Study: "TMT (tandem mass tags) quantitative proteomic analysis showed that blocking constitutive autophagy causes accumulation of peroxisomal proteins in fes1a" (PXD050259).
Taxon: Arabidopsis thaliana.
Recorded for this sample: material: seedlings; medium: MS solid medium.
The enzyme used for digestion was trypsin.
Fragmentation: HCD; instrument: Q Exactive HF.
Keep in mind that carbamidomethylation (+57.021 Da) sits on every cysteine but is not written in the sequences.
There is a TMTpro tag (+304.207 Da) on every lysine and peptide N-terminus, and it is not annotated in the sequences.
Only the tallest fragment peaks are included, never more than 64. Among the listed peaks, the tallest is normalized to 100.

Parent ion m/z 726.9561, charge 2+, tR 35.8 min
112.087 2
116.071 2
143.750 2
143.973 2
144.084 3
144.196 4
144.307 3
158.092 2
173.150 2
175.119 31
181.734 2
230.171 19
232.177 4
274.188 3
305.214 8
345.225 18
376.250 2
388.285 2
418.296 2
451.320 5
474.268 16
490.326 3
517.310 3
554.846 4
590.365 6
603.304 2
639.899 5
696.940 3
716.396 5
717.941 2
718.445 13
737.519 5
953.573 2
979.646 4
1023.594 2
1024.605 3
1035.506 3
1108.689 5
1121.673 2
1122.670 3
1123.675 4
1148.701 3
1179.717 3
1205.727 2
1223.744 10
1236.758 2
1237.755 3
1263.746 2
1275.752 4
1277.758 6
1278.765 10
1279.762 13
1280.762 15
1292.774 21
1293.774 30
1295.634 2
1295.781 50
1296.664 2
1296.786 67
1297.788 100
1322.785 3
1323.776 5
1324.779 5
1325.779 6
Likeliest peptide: KLEEAVR - 0.80; KIEEAVR - 0.20
I/L variants: identical fragment masses.
Ions assigned, assuming the first: {"175.119": "y1", "274.188": "y2", "345.225": "y3", "474.268": "y4", "603.304": "y5", "716.396": "y6", "737.519": "b1", "979.646": "b3", "1108.689": "b4", "554.846": "b4²⁺", "1179.717": "b5", "590.365": "b5²⁺", "639.899": "b6²⁺", "158.092": "y1-NH3", "718.445": "parent-NH3²⁺", "112.087": "Imm-R-NH3", "305.214": "whole tag"}